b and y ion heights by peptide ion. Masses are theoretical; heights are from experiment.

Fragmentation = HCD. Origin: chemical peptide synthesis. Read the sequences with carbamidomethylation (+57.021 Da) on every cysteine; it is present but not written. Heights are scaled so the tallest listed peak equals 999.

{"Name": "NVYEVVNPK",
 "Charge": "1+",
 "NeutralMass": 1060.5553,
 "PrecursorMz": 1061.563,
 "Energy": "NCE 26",
 "m_z": [147.113, 214.119, 244.166, 358.208, 377.182, 457.277, 506.225, 556.345, 605.293, 685.388, 704.361, 818.404, 848.451, 915.457, 947.520],
 "rel": [10, 90, 130, 559, 120, 330, 579, 190, 999, 90, 599, 380, 80, 20, 20],
 "annotation": ["y1", "b2", "y2", "y3", "b3", "y4", "b4", "y5", "b5", "y6", "b6", "b7", "y7", "b8", "y8"]}

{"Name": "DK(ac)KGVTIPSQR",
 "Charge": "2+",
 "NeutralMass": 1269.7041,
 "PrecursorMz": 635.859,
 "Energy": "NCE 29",
 "m_z": [175.119, 286.140, 390.210, 414.235, 471.256, 487.262, 493.293, 570.325, 578.346, 600.346, 671.372, 701.394, 784.456, 800.462, 857.484, 985.579],
 "rel": [90, 370, 10, 50, 110, 549, 519, 160, 480, 120, 40, 440, 130, 140, 999, 270],
 "annotation": ["y1", "b2", "y3", "b3", "b4", "y4", "y9²⁺", "b5", "y10²⁺", "y5", "b6", "y6", "b7", "y7", "y8", "y9"]}

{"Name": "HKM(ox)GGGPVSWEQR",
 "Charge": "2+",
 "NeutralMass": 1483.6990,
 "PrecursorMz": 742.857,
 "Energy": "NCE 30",
 "m_z": [175.119, 266.161, 303.178, 413.197, 432.220, 584.261, 618.299, 674.327, 705.331, 901.453, 958.474, 1015.496, 1072.517, 1182.536, 1219.552, 1347.647],
 "rel": [187, 999, 312, 125, 62, 62, 125, 687, 250, 125, 187, 125, 624, 62, 937, 62],
 "annotation": ["y1", "b2", "y2", "b3", "y3", "b6", "y4", "y12²⁺", "y5", "y7", "y8", "y9", "y10", "b11", "y11", "y12"]}

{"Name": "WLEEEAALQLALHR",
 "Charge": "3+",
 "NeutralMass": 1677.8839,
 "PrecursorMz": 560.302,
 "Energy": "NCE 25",
 "m_z": [175.119, 300.171, 305.195, 312.178, 369.224, 425.262, 425.767, 429.213, 461.285, 496.299, 496.804, 561.325, 609.383, 625.846, 690.367, 737.442, 746.910, 829.373, 850.526, 921.563, 1070.515],
 "rel": [30, 130, 20, 30, 20, 50, 20, 20, 40, 100, 60, 100, 90, 160, 999, 90, 360, 40, 30, 30, 20],
 "annotation": ["y1", "b2", "y5²⁺", "y2", "y6²⁺", "y3", "y7²⁺", "b3", "y8²⁺", "y4", "y9²⁺", "y10²⁺", "y5", "y11²⁺", "y12²⁺", "y6", "y13²⁺", "b7", "y7", "y8", "b9"]}

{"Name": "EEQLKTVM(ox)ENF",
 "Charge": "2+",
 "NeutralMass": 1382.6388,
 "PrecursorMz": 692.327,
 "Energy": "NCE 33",
 "m_z": [166.086, 259.092, 280.129, 387.151, 409.172, 414.727, 488.244, 499.255, 500.235, 556.207, 628.330, 729.378, 828.446, 884.418, 975.482, 997.502, 1104.524, 1125.561, 1218.567],
 "rel": [942, 514, 599, 999, 86, 57, 57, 57, 285, 171, 114, 285, 257, 371, 200, 228, 114, 86, 57],
 "annotation": ["y1", "b2", "y2", "b3", "y3", "b7²⁺", "b8²⁺", "y8²⁺", "b4", "y4", "b5", "b6", "b7", "y7", "b8", "y8", "b9", "y9", "b10"]}